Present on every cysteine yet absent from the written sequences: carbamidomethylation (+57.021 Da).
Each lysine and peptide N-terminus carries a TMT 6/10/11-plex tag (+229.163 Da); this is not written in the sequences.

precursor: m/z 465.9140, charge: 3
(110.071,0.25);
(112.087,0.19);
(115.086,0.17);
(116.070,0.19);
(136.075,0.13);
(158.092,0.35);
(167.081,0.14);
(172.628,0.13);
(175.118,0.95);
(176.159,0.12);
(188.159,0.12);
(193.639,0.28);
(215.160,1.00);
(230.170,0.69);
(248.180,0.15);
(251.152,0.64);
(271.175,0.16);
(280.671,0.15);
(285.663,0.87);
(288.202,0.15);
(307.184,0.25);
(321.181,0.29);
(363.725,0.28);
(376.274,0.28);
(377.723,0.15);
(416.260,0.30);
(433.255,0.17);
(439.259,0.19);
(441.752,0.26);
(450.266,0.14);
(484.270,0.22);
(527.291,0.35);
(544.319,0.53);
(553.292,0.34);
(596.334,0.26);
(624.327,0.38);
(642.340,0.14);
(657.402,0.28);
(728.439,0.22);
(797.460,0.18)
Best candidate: RDS[+79.9663]ALQQLR - 99%
Chemical formula: C52[13C]4H100N18[15N]O20P
Calculated monoisotopic mass: 1394.7234 Da
Precursor mass error: -2.3 ppm
Share of listed intensity explained: 60%
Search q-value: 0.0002
Protein match: Centrosomal protein of 85 kDa (CEP85, Q6P2H3)
Precursor neutral mass: 1394.720 Da
Residues whose order the peaks leave open: none
Marked peaks: 112.087: imm. R-17, 158.092: y1-17, 175.118: y1, 193.639: b1(2+), 230.170: tag ion, 251.152: b2(2+), 271.175: y2-17, 285.663: b3-98(2+), 288.202: y2, 321.181: b4-98(2+), 377.723: b5-98(2+), 416.260: y3, 433.255: precursor-98(3+), 441.752: b6-98(2+), 484.270: b2-17, 527.291: y4-17, 544.319: y4, 657.402: y5, 728.439: y6, 797.460: y7-98

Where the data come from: The analysed material came from Homo sapiens. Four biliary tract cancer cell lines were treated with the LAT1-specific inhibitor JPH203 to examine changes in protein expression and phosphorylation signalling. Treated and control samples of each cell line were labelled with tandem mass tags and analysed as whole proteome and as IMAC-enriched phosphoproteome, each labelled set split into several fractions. Conditions of this sample: strain: KKU-213; material: biliary tract cancer cells; extract: IMAC phosphopeptide enrichment. Cleaved with trypsin. Recorded on Q Exactive.